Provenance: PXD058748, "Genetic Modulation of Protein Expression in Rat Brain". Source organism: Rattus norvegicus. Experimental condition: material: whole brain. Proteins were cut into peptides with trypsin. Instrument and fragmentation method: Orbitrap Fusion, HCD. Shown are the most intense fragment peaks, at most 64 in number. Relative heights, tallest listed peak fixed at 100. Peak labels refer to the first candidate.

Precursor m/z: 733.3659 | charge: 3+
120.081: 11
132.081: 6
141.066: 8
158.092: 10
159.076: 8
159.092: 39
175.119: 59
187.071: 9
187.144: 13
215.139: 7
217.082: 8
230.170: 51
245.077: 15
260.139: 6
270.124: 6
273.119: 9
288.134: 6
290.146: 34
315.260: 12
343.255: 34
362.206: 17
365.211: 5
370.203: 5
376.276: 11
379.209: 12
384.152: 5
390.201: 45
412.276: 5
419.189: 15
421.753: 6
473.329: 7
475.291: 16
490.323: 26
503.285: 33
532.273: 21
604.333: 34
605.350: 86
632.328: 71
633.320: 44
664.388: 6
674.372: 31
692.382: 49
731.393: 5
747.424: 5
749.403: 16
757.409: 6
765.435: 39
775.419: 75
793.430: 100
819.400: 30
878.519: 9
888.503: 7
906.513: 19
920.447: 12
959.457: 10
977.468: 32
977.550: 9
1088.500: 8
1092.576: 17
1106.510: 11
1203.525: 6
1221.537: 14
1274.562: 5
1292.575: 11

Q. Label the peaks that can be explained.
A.
ion	m/z
y(1)	175.119
y(2)	290.146
y(3)	419.189
y(4)	532.273
y(5)	633.320
y(6)	819.400
y(7)	920.447
y(8)	977.468
y(9)	1106.510
y(10)	1221.537
y(11)	1292.575
b(1)	343.255
b(2)	490.323
b(3)	605.350
b(4)	692.382
b(5)	793.430
b(6)	906.513
b(7)	977.550
b(8)	1092.576
y(1)-NH3	158.092
y(2)-NH3	273.119
y(8)-H2O	959.457
y(9)-H2O	1088.500
y(10)-H2O	1203.525
y(11)-H2O	1274.562
b(4)-H2O	674.372
b(5)-H2O	775.419
b(6)-H2O	888.503
a(1)	315.260
a(4)	664.388
a(5)	765.435
a(6)	878.519
internal-GT-H2O	141.066
internal-GT	159.076
internal-AD	187.071
internal-TI-CO	187.144
internal-TI	215.139
internal-DE-CO	217.082
internal-DE	245.077
internal-TW-CO	260.139
internal-TW-H2O	270.124
internal-TW	288.134
immonium F	120.081
immonium W	159.092
whole tag	230.170

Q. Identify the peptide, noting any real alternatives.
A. [TMT6plex]-LFDSTIADEGTWTLEDR - 99%

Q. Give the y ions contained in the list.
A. y1, y2, y3, y4, y5, y6, y7, y8, y9, y10 and y11.